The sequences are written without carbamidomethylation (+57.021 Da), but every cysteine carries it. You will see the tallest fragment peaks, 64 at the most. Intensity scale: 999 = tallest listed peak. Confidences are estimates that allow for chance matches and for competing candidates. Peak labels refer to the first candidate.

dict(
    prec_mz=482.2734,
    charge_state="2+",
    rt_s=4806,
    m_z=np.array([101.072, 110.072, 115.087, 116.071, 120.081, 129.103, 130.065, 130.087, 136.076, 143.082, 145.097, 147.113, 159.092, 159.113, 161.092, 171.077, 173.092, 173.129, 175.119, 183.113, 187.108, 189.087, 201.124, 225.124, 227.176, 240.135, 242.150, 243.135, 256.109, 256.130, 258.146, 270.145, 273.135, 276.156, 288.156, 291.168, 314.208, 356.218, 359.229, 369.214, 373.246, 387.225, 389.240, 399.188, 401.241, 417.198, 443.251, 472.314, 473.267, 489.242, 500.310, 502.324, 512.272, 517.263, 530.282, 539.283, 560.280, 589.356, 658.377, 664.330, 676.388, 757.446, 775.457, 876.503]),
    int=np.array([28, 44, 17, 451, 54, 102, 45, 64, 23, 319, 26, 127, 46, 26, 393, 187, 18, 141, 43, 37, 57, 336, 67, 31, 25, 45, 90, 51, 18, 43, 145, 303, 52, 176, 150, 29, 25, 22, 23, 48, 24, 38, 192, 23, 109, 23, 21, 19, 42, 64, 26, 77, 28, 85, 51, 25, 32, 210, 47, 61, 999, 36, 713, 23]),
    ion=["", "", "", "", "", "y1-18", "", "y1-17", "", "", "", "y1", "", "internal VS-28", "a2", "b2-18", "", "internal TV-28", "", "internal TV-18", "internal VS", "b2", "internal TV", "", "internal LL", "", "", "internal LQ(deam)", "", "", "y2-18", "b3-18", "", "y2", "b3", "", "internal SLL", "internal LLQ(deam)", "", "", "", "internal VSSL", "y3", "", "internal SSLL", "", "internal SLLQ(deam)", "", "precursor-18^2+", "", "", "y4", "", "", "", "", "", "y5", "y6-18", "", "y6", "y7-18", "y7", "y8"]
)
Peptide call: STVSSLLQ(deam)K - 99%
PTMs: deamidation on Q8
Chemical formula: C41H74N10O16
Calculated mass: 962.5284 Da
Precursor error: +4.0 ppm
Matched intensity: 72%
Bond coverage: 8 of 8
Source protein: BPI fold-containing family A member 2 (BPIFA2, Q96DR5)
Residues: 206-214
Taxon: Homo sapiens
Precursor neutral mass: 962.532 Da
Residues whose order the peaks leave open: none

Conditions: Sampled organism(s): Homo sapiens. The sample: material: stimulated saliva; extract: LysC and trypsin digest; method: nano-LC C18 reversed phase, Q Exactive HF, top12 DDA HCD. Digestion was done with trypsin. Fragmentation technique: HCD.